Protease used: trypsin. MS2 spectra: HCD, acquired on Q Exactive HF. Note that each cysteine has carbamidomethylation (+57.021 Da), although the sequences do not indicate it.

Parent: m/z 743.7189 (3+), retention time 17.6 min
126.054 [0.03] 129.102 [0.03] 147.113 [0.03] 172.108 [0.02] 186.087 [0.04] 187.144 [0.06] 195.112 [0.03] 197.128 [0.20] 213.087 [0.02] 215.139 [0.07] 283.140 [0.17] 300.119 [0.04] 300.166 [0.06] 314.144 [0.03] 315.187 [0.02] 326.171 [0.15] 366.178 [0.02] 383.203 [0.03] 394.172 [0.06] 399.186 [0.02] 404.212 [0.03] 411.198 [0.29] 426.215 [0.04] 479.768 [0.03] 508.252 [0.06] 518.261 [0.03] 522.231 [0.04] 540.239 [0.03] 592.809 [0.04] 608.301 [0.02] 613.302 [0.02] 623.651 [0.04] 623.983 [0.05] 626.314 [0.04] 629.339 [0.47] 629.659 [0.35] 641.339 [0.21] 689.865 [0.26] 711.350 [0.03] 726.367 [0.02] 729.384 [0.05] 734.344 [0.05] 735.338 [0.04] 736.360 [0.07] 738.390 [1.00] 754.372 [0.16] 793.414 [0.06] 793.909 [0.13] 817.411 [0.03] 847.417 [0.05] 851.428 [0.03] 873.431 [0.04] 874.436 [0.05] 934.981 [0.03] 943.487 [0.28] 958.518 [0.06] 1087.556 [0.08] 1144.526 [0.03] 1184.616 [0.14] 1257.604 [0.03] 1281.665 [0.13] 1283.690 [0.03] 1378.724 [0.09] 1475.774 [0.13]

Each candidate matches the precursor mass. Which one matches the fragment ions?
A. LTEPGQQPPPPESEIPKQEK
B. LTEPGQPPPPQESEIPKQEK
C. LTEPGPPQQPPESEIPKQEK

It is A, LTEPGQQPPPPESEIPKQEK. Ion matches (b and y): 19 for A, 9 for B and 12 for C.

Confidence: 0.99
Ion assignments:
m/z 129.102: y1-18
m/z 147.113: y1
m/z 186.087: internal GQ
m/z 187.144: a2
m/z 195.112: internal PP
m/z 197.128: b2-18
m/z 215.139: b2
m/z 283.140: internal PGQ
m/z 314.144: internal GQQ
m/z 315.187: y5^2+
m/z 326.171: b3-18
m/z 404.212: y3
m/z 411.198: internal PGQQ
m/z 479.768: y8^2+
m/z 508.252: internal PGQQP
m/z 518.261: internal PPPPE
m/z 592.809: y10^2+
m/z 608.301: b6-18
m/z 626.314: b6
m/z 641.339: y11^2+
m/z 689.865: y12^2+
m/z 729.384: y13-18^2+
m/z 736.360: b7-18
m/z 738.390: y13^2+
m/z 754.372: b7
m/z 793.414: y14-18^2+
m/z 793.909: y14-17^2+
m/z 851.428: b8
m/z 934.981: y17-17^2+
m/z 943.487: y17^2+
m/z 958.518: y8
m/z 1087.556: y9
m/z 1184.616: y10
m/z 1281.665: y11
m/z 1378.724: y12
m/z 1475.774: y13